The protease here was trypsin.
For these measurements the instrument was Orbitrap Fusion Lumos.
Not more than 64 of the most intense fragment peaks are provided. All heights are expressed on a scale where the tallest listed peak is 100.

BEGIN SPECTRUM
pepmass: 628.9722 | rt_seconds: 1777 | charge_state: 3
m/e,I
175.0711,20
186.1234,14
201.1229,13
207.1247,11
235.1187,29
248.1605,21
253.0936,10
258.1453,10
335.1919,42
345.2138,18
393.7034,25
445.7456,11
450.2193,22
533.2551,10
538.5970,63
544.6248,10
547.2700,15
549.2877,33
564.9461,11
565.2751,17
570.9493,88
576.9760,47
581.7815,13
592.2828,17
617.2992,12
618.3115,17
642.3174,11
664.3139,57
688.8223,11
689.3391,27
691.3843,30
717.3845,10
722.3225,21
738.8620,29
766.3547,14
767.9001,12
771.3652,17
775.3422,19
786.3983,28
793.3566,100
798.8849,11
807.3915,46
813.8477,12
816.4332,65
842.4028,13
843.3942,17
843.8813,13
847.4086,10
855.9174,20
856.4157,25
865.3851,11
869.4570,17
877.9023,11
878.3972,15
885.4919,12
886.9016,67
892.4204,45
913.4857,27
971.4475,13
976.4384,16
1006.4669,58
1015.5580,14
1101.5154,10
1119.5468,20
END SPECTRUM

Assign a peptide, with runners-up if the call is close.
SSPHDNKLNVEDVDSTK
Probability correct: 99%

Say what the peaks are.
  175.0711 b2
  248.1605 y2
  335.1919 y3
  450.2193 y4
  538.5970 y14+++
  549.2877 y5
  570.9493 y15+++
  592.2828 PHDNK internal
  664.3139 y6
  738.8620 y13++
  766.3547 b7
  775.3422 y7-H2O
  793.3566 y7
  798.8849 y14-NH3++
  807.3915 y14++
  847.4086 y15-NH3++
  855.9174 y15++
  856.4157 y15++ iso1
  892.4204 y8
  976.4384 b9-NH3
  1006.4669 y9
  1119.5468 y10
Further peaks fit a co-eluting peptide: KGDAQAAEAEANEKDEAPAADGVEK [z=4] - b2 186.1234, y5 547.2700, y6 618.3115, b7 642.3174, b8 771.3652, y8 786.3983, b9 842.4028, b10 971.4475